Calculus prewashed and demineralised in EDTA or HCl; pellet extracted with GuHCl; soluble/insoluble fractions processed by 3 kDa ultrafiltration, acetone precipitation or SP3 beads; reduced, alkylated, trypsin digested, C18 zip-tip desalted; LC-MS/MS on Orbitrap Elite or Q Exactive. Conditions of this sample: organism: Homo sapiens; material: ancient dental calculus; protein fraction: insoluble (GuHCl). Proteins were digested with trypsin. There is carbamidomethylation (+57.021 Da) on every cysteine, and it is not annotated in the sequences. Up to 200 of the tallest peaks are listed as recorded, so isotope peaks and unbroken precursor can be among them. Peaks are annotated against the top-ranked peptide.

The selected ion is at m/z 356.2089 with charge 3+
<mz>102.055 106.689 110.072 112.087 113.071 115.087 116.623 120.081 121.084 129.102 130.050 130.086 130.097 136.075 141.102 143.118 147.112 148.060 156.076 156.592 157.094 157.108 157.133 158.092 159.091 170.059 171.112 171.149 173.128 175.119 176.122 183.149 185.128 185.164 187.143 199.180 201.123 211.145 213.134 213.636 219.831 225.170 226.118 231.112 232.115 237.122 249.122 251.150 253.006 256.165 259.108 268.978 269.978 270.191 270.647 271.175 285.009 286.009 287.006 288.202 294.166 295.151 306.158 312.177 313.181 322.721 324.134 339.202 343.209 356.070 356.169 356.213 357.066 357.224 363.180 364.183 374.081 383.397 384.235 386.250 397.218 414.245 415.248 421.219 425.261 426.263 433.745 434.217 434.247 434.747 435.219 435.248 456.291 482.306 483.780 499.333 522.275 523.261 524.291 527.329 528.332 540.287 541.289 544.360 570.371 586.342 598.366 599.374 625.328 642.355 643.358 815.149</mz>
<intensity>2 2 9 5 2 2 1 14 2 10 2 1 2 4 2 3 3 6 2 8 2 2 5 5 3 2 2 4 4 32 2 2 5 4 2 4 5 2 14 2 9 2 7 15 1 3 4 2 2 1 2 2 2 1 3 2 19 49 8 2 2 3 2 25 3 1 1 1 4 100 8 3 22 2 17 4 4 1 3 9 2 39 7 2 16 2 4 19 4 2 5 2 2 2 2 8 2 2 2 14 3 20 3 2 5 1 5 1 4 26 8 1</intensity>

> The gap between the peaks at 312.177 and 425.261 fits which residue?
The residue matching the gap of 113.084 is leucine or isoleucine (L/I), residue mass 113.084.

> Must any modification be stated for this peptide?
None to report.

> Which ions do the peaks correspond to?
[(175.119, "y1+ +R"), (312.177, "y2+ +H"), (156.592, "y2++"), (425.261, "y3+ +L"), (213.134, "y3++"), (540.287, "y4+ +D"), (270.647, "y4++"), (270.191, "b2+ +RL"), (414.245, "b4+ +SG"), (527.329, "b5+ +L"), (642.355, "b6+ +D"), (157.108, "y1-H2O+"), (158.092, "y1-NH3+"), (294.166, "y2-H2O+"), (295.151, "y2-NH3+"), (522.275, "y4-H2O+"), (523.261, "y4-NH3+"), (397.218, "b4-NH3+"), (625.328, "b6-NH3+"), (386.250, "a4+"), (499.333, "a5+"), (143.118, "int GL-CO"), (171.112, "int GL"), (173.128, "int LS-CO"), (201.123, "int LS"), (251.150, "int LH"), (110.072, "imm(H)"), (112.087, "imm(R-NH3)"), (157.094, "y2++ 13C"), (176.122, "y1+ 13C"), (213.636, "y3++ 13C"), (313.181, "y2+ 13C"), (415.248, "b4+ 13C"), (426.263, "y3+ 13C"), (528.332, "b5+ 13C"), (541.289, "y4+ 13C"), (643.358, "b6+ 13C")]

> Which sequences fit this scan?
1) RLSGLDLHR (confidence 99%)

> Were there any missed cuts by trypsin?
Yes: after R1 (1 in all).

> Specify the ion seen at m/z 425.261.
The peak at m/z 425.261 belongs to y3+, i.e. the last 3 residues (LHR), charge 1+.